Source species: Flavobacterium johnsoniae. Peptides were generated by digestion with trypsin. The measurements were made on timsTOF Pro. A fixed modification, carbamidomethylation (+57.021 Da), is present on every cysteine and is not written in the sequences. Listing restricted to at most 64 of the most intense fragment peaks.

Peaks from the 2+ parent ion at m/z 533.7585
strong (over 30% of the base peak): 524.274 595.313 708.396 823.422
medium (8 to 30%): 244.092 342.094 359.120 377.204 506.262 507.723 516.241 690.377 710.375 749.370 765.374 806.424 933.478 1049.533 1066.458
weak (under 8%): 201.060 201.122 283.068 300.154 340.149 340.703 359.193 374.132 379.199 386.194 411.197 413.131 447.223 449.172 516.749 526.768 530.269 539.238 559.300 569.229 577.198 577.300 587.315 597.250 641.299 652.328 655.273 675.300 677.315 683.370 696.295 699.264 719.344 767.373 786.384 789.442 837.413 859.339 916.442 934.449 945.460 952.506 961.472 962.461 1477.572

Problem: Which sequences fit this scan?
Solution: DQDLAFTEK - 99%

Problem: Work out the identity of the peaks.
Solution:
| m/z | ion |
|---|---|
| 823.422 | y7 |
| 595.313 | y5 |
| 708.396 | y6 |
| 524.274 | y4 |
| 377.204 | y3 |
| 342.094 | b3-NH3 |
| 359.120 | b3 |
| 244.092 | b2 |
| 506.262 | y4-H2O |
| 690.377 | y6-H2O |
| 933.478 | y8-H2O |
| 934.449 | y8-NH3 |
| 300.154 | internal-DLA |
| 447.223 | internal-DLAF |
| 577.300 | y5-H2O |
| 359.193 | y3-H2O |